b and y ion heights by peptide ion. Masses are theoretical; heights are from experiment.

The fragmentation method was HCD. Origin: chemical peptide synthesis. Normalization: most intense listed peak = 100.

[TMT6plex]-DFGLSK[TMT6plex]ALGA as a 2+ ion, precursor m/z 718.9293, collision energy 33
345.1971;67 [b1]
492.2656;22 [b2]
549.2870;22 [b3]
553.8342;67 [b6++]
589.3527;100 [b7++]
645.8947;100 [b8++]
662.3711;22 [b4]
674.4055;44 [b9++]
688.4555;11 [y5]
749.4031;11 [b5]
775.4875;22 [y6]
945.5930;22 [y8]
1092.6615;22 [y9]

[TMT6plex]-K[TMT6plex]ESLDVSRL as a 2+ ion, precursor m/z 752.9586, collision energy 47
288.2030;7 [y2]
375.2350;9 [y3]
458.7970;7 [b4++]
474.3035;75 [y4]
516.3105;100 [b5++]
565.8447;4 [b6++]
587.4281;16 [b1]
589.3304;9 [y5]
609.3607;3 [b7++]
687.4113;6 [b8++]
702.4145;3 [y6]
716.4707;10 [b2]
789.4465;11 [y7]
803.5027;9 [b3]
916.5868;4 [b4]
918.4891;3 [y8]
1031.6138;29 [b5]

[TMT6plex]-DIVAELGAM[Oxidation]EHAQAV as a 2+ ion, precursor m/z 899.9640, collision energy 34
118.0863;9 [y1]
345.1971;80 [b1]
458.2812;41 [b2]
525.2780;25 [y5]
557.3496;60 [b3]
628.3867;53 [b4]
706.3581;87 [b11++]
741.8766;56 [b12++]
757.4293;100 [b5]
805.9059;53 [b13++]
841.4245;36 [b14++]
870.5134;64 [b6]
927.5349;50 [b7]
998.5720;61 [b8]
1145.6074;18 [b9]
1274.6500;39 [b10]